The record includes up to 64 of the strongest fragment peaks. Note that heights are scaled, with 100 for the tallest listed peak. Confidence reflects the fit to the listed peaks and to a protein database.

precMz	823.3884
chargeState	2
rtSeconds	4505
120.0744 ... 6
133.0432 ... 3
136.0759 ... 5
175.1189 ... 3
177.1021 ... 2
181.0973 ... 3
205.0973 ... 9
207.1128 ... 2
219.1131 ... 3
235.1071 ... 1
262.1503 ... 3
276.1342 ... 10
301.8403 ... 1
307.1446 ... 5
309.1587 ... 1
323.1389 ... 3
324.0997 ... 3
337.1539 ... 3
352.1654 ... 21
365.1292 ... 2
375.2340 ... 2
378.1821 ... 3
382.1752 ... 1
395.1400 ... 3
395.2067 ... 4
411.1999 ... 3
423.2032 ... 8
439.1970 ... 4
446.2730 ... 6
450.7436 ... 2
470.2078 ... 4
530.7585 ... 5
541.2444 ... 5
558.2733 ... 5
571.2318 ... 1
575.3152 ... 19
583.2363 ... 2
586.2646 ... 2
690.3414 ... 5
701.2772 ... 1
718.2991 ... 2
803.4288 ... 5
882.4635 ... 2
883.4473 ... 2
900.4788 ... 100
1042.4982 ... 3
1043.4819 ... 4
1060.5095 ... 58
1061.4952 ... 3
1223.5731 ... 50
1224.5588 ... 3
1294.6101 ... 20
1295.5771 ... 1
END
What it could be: {"FGFAYC[Carbamidomethyl]PLDEALSR": "99%"}
Chemical formula: C75H108N18O22S; Intensity explained: 88%; Bonds covered: 12 of 13; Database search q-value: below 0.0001; Protein: Imidazoleglycerol-phosphate dehydratase (SMACR_03994, A0A8S8ZKN6); Protein positions: 123-136; Species: Sordaria macrospora
Fragment matches:
ion	m/z
imm C(cam)	133.0432
imm Y	136.0759
y1	175.1189
a2	177.1021
b2	205.0973
internal-AY-28	207.1128
internal-FA	219.1131
internal-AY	235.1071
y2	262.1503
internal-GFA	276.1342
internal-YC[Carbamidomethyl]	324.0997
b3	352.1654
y3	375.2340
internal-FAY	382.1752
internal-AYC[Carbamidomethyl]	395.1400
a4	395.2067
b4	423.2032
internal-GFAY	439.1970
y4	446.2730
y8^2+	450.7436
y9^2+	530.7585
a5	558.2733
y5	575.3152
b5	586.2646
y6	690.3414
y7	803.4288
y8-18	882.4635
y8-17	883.4473
y8	900.4788
y9-18	1042.4982
y9-17	1043.4819
y9	1060.5095
y10	1223.5731
y11	1294.6101

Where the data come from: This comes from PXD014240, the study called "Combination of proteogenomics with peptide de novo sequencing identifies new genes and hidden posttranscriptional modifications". In terms of species, the sample is from Sordaria macrospora. Sample conditions: strain: R19027 (wild type); genotype: wild type; genome: PRJNA391581; material: mycelium; time: 7 days; medium: BMM liquid medium; method: trypsin digestion, pH 8. The proteins underwent trypsin digestion.